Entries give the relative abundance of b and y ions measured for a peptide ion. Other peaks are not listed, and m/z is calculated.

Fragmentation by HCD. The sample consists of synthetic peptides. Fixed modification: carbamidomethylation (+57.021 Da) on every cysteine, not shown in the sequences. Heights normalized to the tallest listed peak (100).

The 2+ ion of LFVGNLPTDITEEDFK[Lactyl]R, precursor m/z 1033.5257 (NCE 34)
175.1190	10 y1
261.1598	20 b2
360.2282	2 b3
375.2350	2 y2
417.2496	1 b4
522.3035	20 y3
531.2925	7 b5
555.2773	1 y8²⁺
637.3304	8 y4
644.3766	7 b6
711.8410	3 y11²⁺
766.3730	7 y5
768.3831	1 y12²⁺
895.4156	5 y6
996.4633	17 y7
1109.5474	18 y8
1224.5742	7 y9
1325.6219	8 y10
1422.6747	100 y11
1535.7588	6 y12
1649.8018	3 y13
1706.8231	7 y14
1805.8916	1 y15

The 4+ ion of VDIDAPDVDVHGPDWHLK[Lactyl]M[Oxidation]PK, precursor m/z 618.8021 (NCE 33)
147.1128	8 y1
215.1026	100 b2
244.1656	44 y2
328.1867	6 b3
391.2010	23 y3
421.2336	26 y6²⁺
443.2137	9 b4
478.5713	9 y11³⁺
511.5941	4 y12³⁺
514.2733	53 y7²⁺
582.9592	11 y14³⁺
591.3171	26 y4
611.3035	4 b6
620.3132	10 y9²⁺
621.3016	11 y15³⁺
648.8239	54 y10²⁺
653.6525	95 y16³⁺
677.3315	14 y17³⁺
704.4011	38 y5
717.3533	66 y11²⁺
766.8876	21 y12²⁺
824.4011	31 y13²⁺
825.3989	17 b8
841.4600	21 y6
873.9352	31 y14²⁺
931.4487	37 y15²⁺
979.9751	69 y16²⁺
1015.4937	17 y17²⁺
1027.5393	19 y7
1041.5000	21 b18²⁺
1073.0071	16 y18²⁺
1142.5663	5 y8
1239.6190	15 y9
1296.6405	38 y10
1433.6995	14 y11

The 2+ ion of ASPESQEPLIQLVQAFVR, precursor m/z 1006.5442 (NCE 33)
159.0764	1 b2
175.1190	7 y1
256.1292	1 b3
274.1874	2 y2
385.1718	2 b4
421.2558	4 y3
472.2038	1 b5
492.2929	5 y4
600.2624	2 b6
620.3515	10 y5
642.3953	3 y11²⁺
719.4199	9 y6
729.3050	3 b7
832.5040	10 y7
927.5096	3 y16²⁺
939.4418	1 b9
960.5625	25 y8
1052.5259	1 b10
1073.6466	11 y9
1180.5845	1 b11
1186.7307	5 y10
1283.7834	100 y11
1293.6685	1 b12
1412.8260	19 y12
1540.8846	6 y13
1627.9166	9 y14
1756.9592	1 y15
1854.0120	1 y16

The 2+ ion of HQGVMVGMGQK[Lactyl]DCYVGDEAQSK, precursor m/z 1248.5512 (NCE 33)
234.1448	31 y2
266.1248	36 b2
422.2146	24 b4
433.2405	40 y4
562.2831	66 y5
734.3315	100 y7
833.4000	45 y8

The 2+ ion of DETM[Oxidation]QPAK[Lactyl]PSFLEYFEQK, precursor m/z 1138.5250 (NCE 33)
147.1128	12 y1
245.0768	21 b2
275.1714	14 y2
346.1245	19 b3
404.2140	8 y3
493.1599	12 b4
551.2824	33 y4
621.2184	11 b5
714.3457	42 y5
718.2712	3 b6
789.3083	5 b7
843.3883	24 y6
956.4724	13 y7
989.4244	5 b8
1103.5408	5 y8
1190.5729	8 y9
1287.6256	100 y10
1487.7417	9 y11
1558.7788	6 y12
1655.8315	28 y13

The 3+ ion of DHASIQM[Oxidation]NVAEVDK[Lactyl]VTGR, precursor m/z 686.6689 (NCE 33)
175.1190	19 y1
232.1404	12 y2
253.0931	12 b2
324.1302	8 b3
326.6561	8 b6²⁺
333.1881	19 y3
400.1738	23 b7²⁺
411.1623	9 b4
432.2565	17 y4
457.1953	11 b8²⁺
506.7295	12 b9²⁺
524.2463	9 b5
632.3726	28 y5
652.3049	35 b6
747.3995	42 y6
799.3403	14 b7
846.4680	31 y7
913.3832	27 b8
975.5106	38 y8
1012.4517	10 b9
1046.5476	100 y9
1083.4888	4 b10
1145.6161	7 y10
1212.5314	4 b11
1259.6591	5 y11

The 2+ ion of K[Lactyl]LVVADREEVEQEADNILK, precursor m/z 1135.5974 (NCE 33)
147.1128	38 y1
260.1969	57 y2
314.2074	43 b2
413.2758	100 b3
487.3239	46 y4
786.8969	23 y13²⁺
799.4070	39 b13²⁺
834.9256	25 b14²⁺
949.4605	39 b16²⁺
1112.5946	58 b9
1211.6631	64 b10
1340.7056	49 b11
1783.8708	25 b15
1897.9138	23 b16